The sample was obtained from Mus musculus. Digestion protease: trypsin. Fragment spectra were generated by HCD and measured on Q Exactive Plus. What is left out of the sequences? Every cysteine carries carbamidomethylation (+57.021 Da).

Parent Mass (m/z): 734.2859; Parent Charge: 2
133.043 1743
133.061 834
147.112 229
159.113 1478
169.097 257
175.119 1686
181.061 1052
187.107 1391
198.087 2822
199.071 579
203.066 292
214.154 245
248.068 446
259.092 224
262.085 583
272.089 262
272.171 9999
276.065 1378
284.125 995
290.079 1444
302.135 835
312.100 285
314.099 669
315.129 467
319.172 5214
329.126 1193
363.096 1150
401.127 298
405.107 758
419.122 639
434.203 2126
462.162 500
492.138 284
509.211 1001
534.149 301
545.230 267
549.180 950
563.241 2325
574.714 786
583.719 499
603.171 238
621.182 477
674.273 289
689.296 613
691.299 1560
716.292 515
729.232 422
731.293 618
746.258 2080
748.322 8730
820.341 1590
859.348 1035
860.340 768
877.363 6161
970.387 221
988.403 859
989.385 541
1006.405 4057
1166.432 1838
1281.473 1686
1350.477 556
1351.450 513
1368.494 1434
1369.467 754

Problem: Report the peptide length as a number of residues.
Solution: Its length is 13 residues.

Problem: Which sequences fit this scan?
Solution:
#1 VSDCEEGQEDGSR: near certain, 99%

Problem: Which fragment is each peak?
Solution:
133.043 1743 imm. C(cam)
133.061 834 n/a
147.112 229 n/a
159.113 1478 a2
169.097 257 b2-18
175.119 1686 y1
181.061 1052 n/a
187.107 1391 b2
198.087 2822 n/a
199.071 579 n/a
203.066 292 int SD
214.154 245 n/a
248.068 446 int DC-28
259.092 224 int EE
262.085 583 int CE-28
272.089 262 n/a
272.171 9999 n/a
276.065 1378 int DC
284.125 995 b3-18
290.079 1444 int CE
302.135 835 b3
312.100 285 n/a
314.099 669 n/a
315.129 467 int EGQ
319.172 5214 y3
329.126 1193 n/a
363.096 1150 int SDC
401.127 298 n/a
405.107 758 int DCE
419.122 639 int CEE
434.203 2126 y4
462.162 500 b4
492.138 284 int SDCE
509.211 1001 n/a
534.149 301 int DCEE
545.230 267 y5-18
549.180 950 n/a
563.241 2325 y5
574.714 786 y10-18^2
583.719 499 y10^2
603.171 238 n/a
621.182 477 n/a
674.273 289 y6-17
689.296 613 n/a
691.299 1560 y6
716.292 515 n/a
729.232 422 n/a
731.293 618 y7-17
746.258 2080 n/a
748.322 8730 y7
820.341 1590 n/a
859.348 1035 y8-18
860.340 768 y8-17
877.363 6161 y8
970.387 221 n/a
988.403 859 y9-18
989.385 541 y9-17
1006.405 4057 y9
1166.432 1838 y10
1281.473 1686 y11
1350.477 556 y12-18
1351.450 513 n/a
1368.494 1434 y12
1369.467 754 n/a

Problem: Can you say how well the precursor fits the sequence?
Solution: m/z calculated: 734.2863. Resulting error: -0.5 ppm.

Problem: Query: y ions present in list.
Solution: y1, y3, y4, y5, y6, y7, y8, y9, y10, y11 and y12.

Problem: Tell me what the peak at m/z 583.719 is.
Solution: The ion observed at m/z 583.719 is y10^2. It represents the last 10 residues (CEEGQEDGSR), charge 2+.